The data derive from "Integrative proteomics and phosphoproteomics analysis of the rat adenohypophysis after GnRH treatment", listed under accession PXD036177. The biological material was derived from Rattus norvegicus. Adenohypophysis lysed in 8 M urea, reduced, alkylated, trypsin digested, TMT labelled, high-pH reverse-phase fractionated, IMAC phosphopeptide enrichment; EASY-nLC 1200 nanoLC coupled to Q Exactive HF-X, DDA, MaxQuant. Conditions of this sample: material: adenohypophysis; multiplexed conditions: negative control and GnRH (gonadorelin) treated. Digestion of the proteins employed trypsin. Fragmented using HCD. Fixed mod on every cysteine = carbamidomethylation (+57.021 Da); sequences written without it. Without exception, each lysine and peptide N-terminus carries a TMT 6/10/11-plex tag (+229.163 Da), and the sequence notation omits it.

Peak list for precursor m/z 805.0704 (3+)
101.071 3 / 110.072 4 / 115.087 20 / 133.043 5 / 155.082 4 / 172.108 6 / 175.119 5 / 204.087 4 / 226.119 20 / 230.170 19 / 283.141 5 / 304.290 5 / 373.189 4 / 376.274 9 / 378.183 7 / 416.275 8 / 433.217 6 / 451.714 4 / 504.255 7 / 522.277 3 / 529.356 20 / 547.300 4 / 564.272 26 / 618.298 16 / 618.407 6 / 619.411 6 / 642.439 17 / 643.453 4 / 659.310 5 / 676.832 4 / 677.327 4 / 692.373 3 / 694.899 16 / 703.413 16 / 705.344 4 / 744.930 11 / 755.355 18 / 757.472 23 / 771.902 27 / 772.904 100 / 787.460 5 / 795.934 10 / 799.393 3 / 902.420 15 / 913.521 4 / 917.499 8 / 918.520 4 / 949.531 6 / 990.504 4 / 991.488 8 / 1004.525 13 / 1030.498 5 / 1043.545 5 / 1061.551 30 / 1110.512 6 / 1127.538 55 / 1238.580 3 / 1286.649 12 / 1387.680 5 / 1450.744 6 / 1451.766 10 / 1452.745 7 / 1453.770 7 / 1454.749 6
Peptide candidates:
1. SVIIDCSGPQPQFHNAGSNR, very strong
PTMs: only the fixed ones | Chemical formula: C99[13C]4H162N31[15N]O33S | Error: +3.6 ppm | Backbone bonds with an ion: 15 of 19 | Protein's organism: Rattus norvegicus
Identified fragments: 1127.538 = y(10) | 1061.551 = b(8) | 564.272 = y(10)^2 | 757.472 = b(5) | 226.119 = int(PQ) | 529.356 = b(3) | 230.170 = whole tag | 755.355 = y(7) | 642.439 = b(4) | 618.298 = y(6) | 902.420 = y(8) | 1004.525 = b(7) | 1286.649 = b(10) | 917.499 = b(6) | 416.275 = b(2) | 378.183 = y(7)^2 | 504.255 = y(5) | 433.217 = y(4) | 1110.512 = y(10)-NH3 | 175.119 = y(1) | 1043.545 = b(8)-H2O | 283.141 = int(GPQ) | 1030.498 = y(9) | 133.043 = imm C(cam) | 155.082 = int(GP) | 110.072 = imm H | 373.189 = int(PQF) | 676.832 = y(12)^2 | 705.344 = y(13)^2 | 451.714 = y(8)^2 | 1238.580 = y(11)-NH3 | 799.393 = p-NH3^3 | 101.071 = imm Q